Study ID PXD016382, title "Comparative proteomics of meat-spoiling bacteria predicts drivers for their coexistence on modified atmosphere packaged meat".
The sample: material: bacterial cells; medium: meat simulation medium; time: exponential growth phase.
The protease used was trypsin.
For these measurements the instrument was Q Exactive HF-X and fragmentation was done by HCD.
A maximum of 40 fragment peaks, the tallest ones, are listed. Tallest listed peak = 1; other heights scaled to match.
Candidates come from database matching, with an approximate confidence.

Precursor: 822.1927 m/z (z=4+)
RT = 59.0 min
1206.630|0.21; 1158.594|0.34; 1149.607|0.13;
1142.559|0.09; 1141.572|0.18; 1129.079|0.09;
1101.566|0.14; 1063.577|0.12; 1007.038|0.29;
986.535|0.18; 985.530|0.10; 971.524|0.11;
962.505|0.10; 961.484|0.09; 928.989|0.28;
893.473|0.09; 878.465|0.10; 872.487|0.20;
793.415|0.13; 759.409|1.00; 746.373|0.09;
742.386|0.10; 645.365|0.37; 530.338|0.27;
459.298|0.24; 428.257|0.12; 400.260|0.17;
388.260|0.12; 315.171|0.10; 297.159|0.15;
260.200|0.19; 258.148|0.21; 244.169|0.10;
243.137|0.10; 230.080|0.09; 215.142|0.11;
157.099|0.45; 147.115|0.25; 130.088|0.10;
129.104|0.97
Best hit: GVTGLELADILHIDHANTAALGDNLNDAAQIK with an M+2 precursor
Confidence: near certain, 99%
Mods: none
Elemental formula: C141H231N41O49
Monoisotopic mass: 3282.6844 Da
Explained intensity: 86%
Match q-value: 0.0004
Protein: Cof-type HAD-IIB family hydrolase (C122C_1973, A0A9Q3SY72)
Position in protein: 203-234
Order not shown by the fragments: G1-V2, E6-A19
Peak assignments:
- y7, 759.409
- a2, 129.104
- b2, 157.099
- y6, 645.365
- y11, 1158.594
- b20 2+, 1007.038
- y5, 530.338
- y1, 147.115
- y4, 459.298
- b24 2+, 1206.630
- b3, 258.148
- y8, 872.487
- y2, 260.200
- y9, 986.535
- y11-NH3, 1141.572
- a5, 400.260
- b4-H2O, 297.159
- y10, 1101.566
- b23 2+, 1149.607
- b5, 428.257
- b21 2+, 1063.577
- y3, 388.260
- b19 2+, 971.524
- internal-LE-CO, 215.142
- y7-NH3, 742.386
- internal-LE, 243.137
- b19-H2O 2+, 962.505
- y1-NH3, 130.088
- b4, 315.171
- internal-DN, 230.080